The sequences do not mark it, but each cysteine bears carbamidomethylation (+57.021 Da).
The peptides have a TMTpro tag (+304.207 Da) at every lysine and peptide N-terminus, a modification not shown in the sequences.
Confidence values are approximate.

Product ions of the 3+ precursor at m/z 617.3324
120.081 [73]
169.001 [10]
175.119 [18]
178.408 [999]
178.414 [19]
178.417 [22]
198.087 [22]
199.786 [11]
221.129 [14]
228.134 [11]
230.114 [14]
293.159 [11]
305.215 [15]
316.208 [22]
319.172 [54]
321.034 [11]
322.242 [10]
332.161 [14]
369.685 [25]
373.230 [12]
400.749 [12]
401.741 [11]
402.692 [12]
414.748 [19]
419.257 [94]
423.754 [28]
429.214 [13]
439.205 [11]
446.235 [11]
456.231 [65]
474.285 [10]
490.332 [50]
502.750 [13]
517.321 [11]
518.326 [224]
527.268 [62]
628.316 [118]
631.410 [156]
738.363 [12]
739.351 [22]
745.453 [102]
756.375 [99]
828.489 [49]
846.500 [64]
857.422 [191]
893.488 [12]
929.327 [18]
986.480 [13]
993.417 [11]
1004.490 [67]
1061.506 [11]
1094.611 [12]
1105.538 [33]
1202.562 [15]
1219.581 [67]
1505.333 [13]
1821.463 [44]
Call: NVINTFTQTAHSGR
Match confidence: 0.99
Close rivals: none
Elemental formula: C73[13C]7H129N23[15N]2O25 | Explained intensity: 56% | Cleavages seen: 12 of 13 | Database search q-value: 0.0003 | From protein: NADPH:adrenodoxin oxidoreductase, mitochondrial (FDXR, P22570) | Neutral mass: 1848.975 Da | Stretches of unproven order: S12-G13
Explained peaks:
imm(F)	120.081
y1	175.119
IN internal	228.134
TQ internal	230.114
whole tag	305.215
y3	319.172
y7-H2O 2+	369.685
b1	419.257
y8 2+	429.214
y4-NH3	439.205
y4	456.231
a2	490.332
y9 2+	502.750
b2	518.326
y5	527.268
y6	628.316
b3	631.410
y7-H2O	738.363
y7-NH3	739.351
b4	745.453
y7	756.375
b5-H2O	828.489
b5	846.500
y8	857.422
y9-H2O	986.480
y9	1004.490
b7	1094.611
y10	1105.538
y11-NH3	1202.562
y11	1219.581

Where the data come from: Source species: Homo sapiens. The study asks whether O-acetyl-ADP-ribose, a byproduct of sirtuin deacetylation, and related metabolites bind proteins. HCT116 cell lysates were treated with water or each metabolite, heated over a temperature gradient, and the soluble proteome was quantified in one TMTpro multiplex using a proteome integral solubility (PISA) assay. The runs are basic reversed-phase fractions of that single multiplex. Recorded for this sample: strain: HCT116; material: cell lysate; extract: soluble fraction after 48-58 °C heat gradient; multiplexed treatments: water control, O-acetyl-ADP-ribose, ADP-ribose, nicotinamide, NAD, AMP (1 mM each). The protease used was trypsin. MS/MS on Orbitrap Fusion Lumos, fragmentation by HCD.